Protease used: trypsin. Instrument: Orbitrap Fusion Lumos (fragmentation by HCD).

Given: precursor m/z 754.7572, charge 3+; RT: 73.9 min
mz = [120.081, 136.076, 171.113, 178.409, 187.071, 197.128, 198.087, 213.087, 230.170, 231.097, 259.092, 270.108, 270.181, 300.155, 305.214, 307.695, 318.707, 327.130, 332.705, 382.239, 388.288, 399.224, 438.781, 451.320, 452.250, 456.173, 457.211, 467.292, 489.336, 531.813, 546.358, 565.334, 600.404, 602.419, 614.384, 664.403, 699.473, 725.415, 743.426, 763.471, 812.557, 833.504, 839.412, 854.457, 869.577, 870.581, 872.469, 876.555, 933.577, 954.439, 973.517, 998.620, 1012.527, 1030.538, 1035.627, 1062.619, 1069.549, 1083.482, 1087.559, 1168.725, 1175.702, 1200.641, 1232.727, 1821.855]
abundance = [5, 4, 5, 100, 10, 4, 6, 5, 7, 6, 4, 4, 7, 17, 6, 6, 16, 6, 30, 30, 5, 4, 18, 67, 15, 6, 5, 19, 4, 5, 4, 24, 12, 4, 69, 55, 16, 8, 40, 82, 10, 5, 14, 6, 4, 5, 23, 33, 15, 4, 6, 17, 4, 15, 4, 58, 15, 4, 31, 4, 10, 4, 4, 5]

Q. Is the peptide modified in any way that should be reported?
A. Yes: a TMTpro tag on the N-terminus, oxidation on M1 and a TMTpro tag on K15.

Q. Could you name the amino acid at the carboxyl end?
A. K, lysine.

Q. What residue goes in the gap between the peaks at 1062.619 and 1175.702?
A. Difference 113.083, in line with leucine or isoleucine (L/I) (residue mass 113.084).

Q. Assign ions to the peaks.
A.
- 451.320: y1
- 614.384: y2
- 307.695: y2 2+
- 743.426: y3
- 872.469: y4
- 973.517: y5
- 1030.538: y6
- 1087.559: y7
- 1200.641: y8
- 452.250: b1
- 565.334: b2
- 664.403: b3
- 763.471: b4
- 876.555: b5
- 933.577: b6
- 1062.619: b7
- 1175.702: b8
- 1232.727: b9
- 725.415: y3-H2O
- 854.457: y4-H2O
- 1012.527: y6-H2O
- 1069.549: y7-H2O
- 600.404: b3-CH4SO
- 699.473: b4-CH4SO
- 812.557: b5-CH4SO
- 869.577: b6-CH4SO
- 998.620: b7-CH4SO
- 1168.725: b9-CH4SO
- 171.113: internal-LG
- 187.071: internal-GE
- 213.087: internal-TE-H2O
- 231.097: internal-TE
- 259.092: internal-EE
- 270.181: internal-VLG
- 300.155: internal-LGE
- 399.224: internal-VLGE
- 136.076: Imm-Y
- 305.214: intact tag
- 870.581: b6-CH4SO isotope

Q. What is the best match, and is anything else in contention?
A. (tmtpro)-M(ox)IVVLGEIGGTEEYK(tmtpro)
Probability: 99%
Not ruled out: none close